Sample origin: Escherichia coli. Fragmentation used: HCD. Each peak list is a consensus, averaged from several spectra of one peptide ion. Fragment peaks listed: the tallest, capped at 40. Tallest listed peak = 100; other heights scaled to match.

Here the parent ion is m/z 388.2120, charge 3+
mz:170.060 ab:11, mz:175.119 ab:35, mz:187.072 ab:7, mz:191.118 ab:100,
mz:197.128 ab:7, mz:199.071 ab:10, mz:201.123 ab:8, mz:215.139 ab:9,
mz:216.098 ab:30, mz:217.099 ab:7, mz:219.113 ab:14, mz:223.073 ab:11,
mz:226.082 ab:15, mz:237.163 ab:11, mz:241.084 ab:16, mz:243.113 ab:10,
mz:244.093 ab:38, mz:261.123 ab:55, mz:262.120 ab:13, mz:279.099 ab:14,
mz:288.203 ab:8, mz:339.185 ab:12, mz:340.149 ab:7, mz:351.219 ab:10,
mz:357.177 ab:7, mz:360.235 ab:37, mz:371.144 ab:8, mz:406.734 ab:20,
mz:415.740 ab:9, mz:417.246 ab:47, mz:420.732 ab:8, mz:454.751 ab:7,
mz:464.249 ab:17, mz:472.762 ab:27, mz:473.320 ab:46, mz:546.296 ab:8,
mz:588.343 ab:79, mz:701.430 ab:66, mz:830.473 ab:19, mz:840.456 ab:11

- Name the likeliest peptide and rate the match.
  AFNELDLGKR
Conf.: very strong, 99%

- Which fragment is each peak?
  175.119: y1+; 191.118: a2+; 216.098: internal-NE-CO; 217.099: internal-NE-CO M+1; 219.113: b2+; 226.082: internal-NE-H2O; 237.163: y4++; 244.093: internal-NE; 262.120: internal-FN; 351.219: y6++; 357.177: internal-NEL; 360.235: y3+; 406.734: y7-H2O++; 415.740: y7++; 464.249: y8-NH3++; 472.762: y8++; 473.320: y4+; 546.296: y9++; 588.343: y5+; 701.430: y6+; 830.473: y7+

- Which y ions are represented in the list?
  y1, y3, y4, y5, y6, y7, y8 and y9.

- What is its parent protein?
  Macrodomain Ori protein (maoP, P0ADN2), residues 41 to 50.

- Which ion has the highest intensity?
  The m/z 191.118 peak is a2+, meaning the first 2 residues (AF), charge 1+, minus CO.

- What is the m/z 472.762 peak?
  It is y8++ at m/z 472.762: the last 8 residues (NELDLGKR), charge 2+.